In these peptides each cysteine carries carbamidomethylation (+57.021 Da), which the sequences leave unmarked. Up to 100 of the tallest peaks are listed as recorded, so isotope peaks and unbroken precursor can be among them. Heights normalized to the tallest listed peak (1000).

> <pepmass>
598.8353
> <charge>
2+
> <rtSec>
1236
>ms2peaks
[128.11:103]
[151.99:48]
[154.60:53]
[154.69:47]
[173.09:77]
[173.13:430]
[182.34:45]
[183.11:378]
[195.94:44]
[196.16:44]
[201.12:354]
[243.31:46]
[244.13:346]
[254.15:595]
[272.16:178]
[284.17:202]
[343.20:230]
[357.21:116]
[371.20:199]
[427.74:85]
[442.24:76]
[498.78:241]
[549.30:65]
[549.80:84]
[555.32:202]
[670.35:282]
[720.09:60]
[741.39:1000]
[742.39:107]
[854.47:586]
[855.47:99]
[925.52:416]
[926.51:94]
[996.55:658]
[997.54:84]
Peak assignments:
mz,ion
284.17,y2 +HK
371.20,y3 +S
442.24,y4 +A
555.32,y5 +L
670.35,y6 +D
741.39,y7 +A
854.47,y8 +L
427.74,y8(2+)
925.52,y9 +A
996.55,y10 +A
498.78,y10(2+)
549.30,y11(2+) +T
201.12,b2 +VT
272.16,b3 +A
343.20,b4 +A
183.11,b2-H2O
254.15,b3-H2O
173.13,a2
173.09,internal TA
244.13,internal TAA
357.21,internal TAAL
549.80,y11(2+) isotope
742.39,y7 isotope
855.47,y8 isotope
ID: VTAALADLASHK
Conf.: 0.99
PTMs: none; Calculated monoisotopic mass: 1195.6561 Da; Error: -0.0 ppm; Measured neutral mass: 1195.656 Da; Order not shown by the fragments: H11-K12

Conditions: Digestion was done with trypsin. The spectra come from Q Exactive, and fragmentation was by HCD.